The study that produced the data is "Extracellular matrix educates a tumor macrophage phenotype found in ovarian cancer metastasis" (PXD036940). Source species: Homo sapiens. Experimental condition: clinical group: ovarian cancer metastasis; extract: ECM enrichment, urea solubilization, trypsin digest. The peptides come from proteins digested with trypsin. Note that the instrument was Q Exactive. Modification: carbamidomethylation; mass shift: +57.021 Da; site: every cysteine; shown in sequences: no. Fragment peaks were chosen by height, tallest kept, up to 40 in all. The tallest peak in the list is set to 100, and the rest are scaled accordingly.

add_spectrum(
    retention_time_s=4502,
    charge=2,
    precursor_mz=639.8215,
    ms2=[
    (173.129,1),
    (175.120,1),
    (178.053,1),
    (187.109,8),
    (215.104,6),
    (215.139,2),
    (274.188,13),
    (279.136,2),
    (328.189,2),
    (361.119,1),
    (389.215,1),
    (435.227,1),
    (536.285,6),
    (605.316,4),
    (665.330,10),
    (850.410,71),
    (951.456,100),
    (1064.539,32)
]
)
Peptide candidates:
1. DVLTGQEFDVR - confident
PTMs: none
Molecular formula: C55H87N15O20
Intensity explained: 96%
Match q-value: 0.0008
Protein: Glycerol-3-phosphate dehydrogenase, mitochondrial (GPD2, P43304)
Protein's organism: Homo sapiens
Peak labels:
y1	175.12
a2	187.11
b2	215.10
int. LT	215.14
y2	274.19
b3	328.19
y3	389.22
y4	536.29
y5	665.33
y7	850.41
y8	951.46
y9	1064.54